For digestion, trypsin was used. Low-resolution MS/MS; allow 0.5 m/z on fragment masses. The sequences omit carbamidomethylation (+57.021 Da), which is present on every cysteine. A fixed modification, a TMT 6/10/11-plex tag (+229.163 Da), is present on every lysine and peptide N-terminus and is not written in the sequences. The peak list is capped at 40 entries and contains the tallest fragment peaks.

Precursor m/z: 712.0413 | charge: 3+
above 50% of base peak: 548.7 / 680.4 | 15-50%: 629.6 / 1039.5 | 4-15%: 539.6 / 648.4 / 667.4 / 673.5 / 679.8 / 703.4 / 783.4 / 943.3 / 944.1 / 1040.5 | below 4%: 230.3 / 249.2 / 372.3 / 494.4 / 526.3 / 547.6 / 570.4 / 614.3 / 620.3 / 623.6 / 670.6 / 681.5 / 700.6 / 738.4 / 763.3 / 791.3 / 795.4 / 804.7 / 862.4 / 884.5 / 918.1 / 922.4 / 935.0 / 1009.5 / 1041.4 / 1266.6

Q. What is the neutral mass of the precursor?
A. By the relation M = (m/z − 1.00728) × 3, M is 2133.102 Da.

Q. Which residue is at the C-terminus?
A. Valine (V)

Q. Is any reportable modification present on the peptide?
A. Yes, the peptide has oxidation on M9.

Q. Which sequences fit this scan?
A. AAPTPAKPM(ox)GPNDYMV
Posterior probability: 0.95

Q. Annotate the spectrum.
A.
* 372.3 = b(2)
* 548.7 = b(7) 2+
* 570.4 = b(4)
* 667.4 = b(5)
* 670.6 = b(9) 2+
* 783.4 = y(12) 2+
* 862.4 = b(13) 2+
* 1039.5 = y(9)
* 1040.5 = y(9) isotope

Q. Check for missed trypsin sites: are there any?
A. There are none.

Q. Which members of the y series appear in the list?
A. y9 and y12.

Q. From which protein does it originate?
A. PTS system mannose-specific EIIAB component (manX, P69799), residues 148 to 163.

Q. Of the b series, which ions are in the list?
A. b2, b4, b5, b7, b9 and b13.